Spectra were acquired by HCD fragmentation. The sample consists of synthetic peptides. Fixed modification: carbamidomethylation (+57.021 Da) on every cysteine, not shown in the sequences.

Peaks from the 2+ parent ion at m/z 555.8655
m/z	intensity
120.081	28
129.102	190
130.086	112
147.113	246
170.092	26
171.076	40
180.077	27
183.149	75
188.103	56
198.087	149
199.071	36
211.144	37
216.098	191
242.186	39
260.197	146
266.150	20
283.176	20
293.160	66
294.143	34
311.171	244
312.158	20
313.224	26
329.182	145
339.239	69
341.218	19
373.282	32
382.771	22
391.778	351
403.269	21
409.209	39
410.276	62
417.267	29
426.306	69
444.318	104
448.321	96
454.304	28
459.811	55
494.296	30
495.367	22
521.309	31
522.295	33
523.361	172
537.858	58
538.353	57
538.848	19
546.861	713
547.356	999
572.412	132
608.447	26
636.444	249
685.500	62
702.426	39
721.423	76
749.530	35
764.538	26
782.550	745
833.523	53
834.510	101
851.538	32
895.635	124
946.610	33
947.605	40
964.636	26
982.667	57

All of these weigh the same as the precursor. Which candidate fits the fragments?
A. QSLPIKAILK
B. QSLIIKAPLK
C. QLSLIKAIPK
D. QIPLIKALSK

Answer: A

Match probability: 99%
Explained peaks: 547.356: parent-NH3 2+; 782.550: y7; 546.861: parent-H2O 2+; 391.778: y7 2+; 636.444: int(PIKAIL); 147.113: y1; 311.171: b3-H2O; 216.098: b2; 129.102: y1-H2O; 523.361: int(PIKAI); 198.087: b2-H2O; 260.197: y2; 329.182: b3; 572.412: y5; 895.635: y8; 130.086: y1-NH3; 444.318: y4; 834.510: b8-NH3; 448.321: y8 2+; 721.423: b7-NH3; 183.149: int(LP-CO); 426.306: y4-H2O; 339.239: int(PIK); 685.500: y6; 410.276: int(PIKA); 982.667: y9; 188.103: a2; 833.523: b8-H2O; 242.186: y2-H2O; 409.209: b4-NH3; 211.144: int(LP); 199.071: b2-NH3; 522.295: b5-NH3; 946.610: b9-H2O; 851.538: b8; 373.282: y3; 521.309: b5-H2O; 417.267: b8-H2O 2+; 313.224: int(IKA); 312.158: b3-NH3